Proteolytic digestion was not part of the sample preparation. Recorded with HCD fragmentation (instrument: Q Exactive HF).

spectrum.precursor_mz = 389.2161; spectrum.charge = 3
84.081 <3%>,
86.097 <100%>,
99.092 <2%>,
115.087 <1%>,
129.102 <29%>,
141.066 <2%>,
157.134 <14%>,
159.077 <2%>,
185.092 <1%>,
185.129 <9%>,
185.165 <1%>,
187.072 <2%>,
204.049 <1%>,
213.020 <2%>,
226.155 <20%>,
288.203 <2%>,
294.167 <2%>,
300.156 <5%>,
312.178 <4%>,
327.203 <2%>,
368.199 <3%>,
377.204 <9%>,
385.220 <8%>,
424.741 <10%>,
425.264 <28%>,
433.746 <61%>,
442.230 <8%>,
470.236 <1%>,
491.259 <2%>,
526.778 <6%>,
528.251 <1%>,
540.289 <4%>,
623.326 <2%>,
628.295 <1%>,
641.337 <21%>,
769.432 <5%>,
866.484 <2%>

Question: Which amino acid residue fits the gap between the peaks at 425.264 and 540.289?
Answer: Observed difference: 115.025. Matching residue: aspartate (D). Residue mass: 115.027.

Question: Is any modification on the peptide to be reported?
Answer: No modification to report.

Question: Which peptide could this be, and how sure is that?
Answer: IADPKTDHRL
Match confidence: 99%

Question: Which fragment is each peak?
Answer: 288.203 y2 +RL | 425.264 y3 +H | 540.289 y4 +D | 641.337 y5 +T | 769.432 y6 +K | 385.220 y6++ | 866.484 y7 +P | 433.746 y7++ | 491.259 y8++ +D | 526.778 y9++ +A | 185.129 b2 +IA | 300.156 b3 +D | 623.326 y5-H2O | 424.741 y7-H2O++ | 157.134 a2 | 159.077 int(AD-CO) | 187.072 int(AD) | 226.155 int(PK) | 294.167 int(HR) | 327.203 int(PKT) | 442.230 int(DPKT) | 84.081 immonium K-NH3 | 86.097 immonium L/I

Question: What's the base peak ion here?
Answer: The ion immonium L/I gives the peak at m/z 86.097; it corresponds to the immonium ion of leucine or isoleucine.

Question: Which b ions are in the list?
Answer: b2 and b3.